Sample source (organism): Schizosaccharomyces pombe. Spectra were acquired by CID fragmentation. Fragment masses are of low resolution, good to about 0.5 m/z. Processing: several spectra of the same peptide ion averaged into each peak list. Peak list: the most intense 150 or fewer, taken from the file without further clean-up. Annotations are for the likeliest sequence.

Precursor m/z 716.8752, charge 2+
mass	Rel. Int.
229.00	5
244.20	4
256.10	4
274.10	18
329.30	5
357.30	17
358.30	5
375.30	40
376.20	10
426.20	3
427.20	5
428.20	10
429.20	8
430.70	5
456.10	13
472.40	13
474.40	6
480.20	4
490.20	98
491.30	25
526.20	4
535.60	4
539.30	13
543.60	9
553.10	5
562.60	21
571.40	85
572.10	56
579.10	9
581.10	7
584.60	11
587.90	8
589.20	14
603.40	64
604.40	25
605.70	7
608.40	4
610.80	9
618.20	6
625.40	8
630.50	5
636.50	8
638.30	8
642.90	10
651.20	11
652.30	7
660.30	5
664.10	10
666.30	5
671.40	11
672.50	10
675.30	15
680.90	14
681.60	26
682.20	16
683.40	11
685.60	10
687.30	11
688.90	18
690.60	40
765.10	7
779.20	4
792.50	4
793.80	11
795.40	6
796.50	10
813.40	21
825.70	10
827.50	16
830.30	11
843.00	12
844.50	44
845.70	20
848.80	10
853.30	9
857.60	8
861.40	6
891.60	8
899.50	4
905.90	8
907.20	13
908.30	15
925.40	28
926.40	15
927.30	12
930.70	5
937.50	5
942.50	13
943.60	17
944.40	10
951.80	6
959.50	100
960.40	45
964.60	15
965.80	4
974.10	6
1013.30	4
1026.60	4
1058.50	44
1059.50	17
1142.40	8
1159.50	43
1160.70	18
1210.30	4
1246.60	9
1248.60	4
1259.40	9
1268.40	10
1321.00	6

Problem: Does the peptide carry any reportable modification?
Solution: Negative.

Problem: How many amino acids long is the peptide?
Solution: Number of residues: 12.

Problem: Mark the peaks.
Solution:
m/z 490.20: y4+
m/z 603.40: y5+
m/z 844.50: y7+
m/z 959.50: y8+
m/z 480.20: y8++
m/z 1246.60: y11+
m/z 474.40: b4+
m/z 589.20: b5+
m/z 830.30: b7+
m/z 943.60: b8+
m/z 827.50: y7-NH3+
m/z 942.50: y8-NH3+
m/z 456.10: b4-H2O+
m/z 813.40: b7-NH3+
m/z 925.40: b8-H2O+
m/z 274.10: b2+ or y2+
m/z 357.30: y3-H2O+ or b3-H2O+
m/z 375.30: y3+ or b3+
m/z 571.40: b5-H2O+ or y10-H2O++
m/z 1058.50: y9+ or b9+
m/z 1159.50: y10+ or b10+
m/z 491.30: y4+ iso1
m/z 604.40: y5+ iso1
m/z 944.40: b8+ iso1
m/z 960.40: y8+ iso1

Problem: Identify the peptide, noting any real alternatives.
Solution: WSTVDQLIDTVR
Match confidence: 0.99

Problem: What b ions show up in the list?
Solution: b4, b5, b7 and b8.

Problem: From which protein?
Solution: Translation initiation factor eIF2B subunit beta (tif222, Q9UT76), residues 48 to 59.